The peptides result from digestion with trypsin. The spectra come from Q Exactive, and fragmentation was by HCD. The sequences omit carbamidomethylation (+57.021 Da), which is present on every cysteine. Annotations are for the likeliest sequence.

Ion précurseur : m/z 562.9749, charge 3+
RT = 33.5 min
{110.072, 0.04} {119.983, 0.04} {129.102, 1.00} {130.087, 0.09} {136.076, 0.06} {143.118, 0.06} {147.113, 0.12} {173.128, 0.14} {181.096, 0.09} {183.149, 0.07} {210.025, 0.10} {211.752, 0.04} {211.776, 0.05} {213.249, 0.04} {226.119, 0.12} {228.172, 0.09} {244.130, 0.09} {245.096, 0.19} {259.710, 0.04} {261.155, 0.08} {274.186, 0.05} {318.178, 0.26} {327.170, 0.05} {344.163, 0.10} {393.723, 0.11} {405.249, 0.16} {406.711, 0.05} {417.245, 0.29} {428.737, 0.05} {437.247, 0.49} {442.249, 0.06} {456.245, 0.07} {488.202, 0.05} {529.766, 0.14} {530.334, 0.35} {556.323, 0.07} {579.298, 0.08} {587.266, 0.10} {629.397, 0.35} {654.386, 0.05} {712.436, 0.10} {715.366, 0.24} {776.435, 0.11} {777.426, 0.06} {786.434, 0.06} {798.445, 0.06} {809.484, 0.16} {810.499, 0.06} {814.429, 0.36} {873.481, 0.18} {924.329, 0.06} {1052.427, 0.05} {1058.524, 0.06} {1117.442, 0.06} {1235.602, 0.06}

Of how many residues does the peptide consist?
15 amino acid residues.

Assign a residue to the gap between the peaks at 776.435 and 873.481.
Here the gap is 97.046, a match for proline (P) with its residue mass of 97.053.

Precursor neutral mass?
The value is 1685.903 Da, the product of (m/z − 1.00728) and 3.

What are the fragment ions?
- y1-H2O, 129.10
- y1-NH3, 130.09
- y1, 147.11
- b2, 228.17
- y2-NH3, 244.13
- internal PM(+15.99), 245.10
- y2, 261.16
- y3, 318.18
- internal VPM(+15.99), 344.16
- y8-CH4SO++, 405.25
- y4, 417.25
- y8-NH3++, 428.74
- y8++, 437.25
- b8++, 456.25
- internal DKED, 488.20
- b9++, 529.77
- y5, 530.33
- b10++, 579.30
- y6, 629.40
- y7-CH4SO, 712.44
- b6, 715.37
- y7, 776.44
- a7, 786.43
- y8-CH4SO, 809.48
- b7, 814.43
- y8, 873.48
- b9, 1058.52

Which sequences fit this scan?
VKDKEDVPM(+15.99)VLVGNK
Certainty: 99%
Other contenders: none found

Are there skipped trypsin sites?
Yes, 2: after K2 and K4.

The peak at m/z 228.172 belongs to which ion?
The peak at m/z 228.172 is the ion b2, which here means the first 2 residues (VK), charge 1+.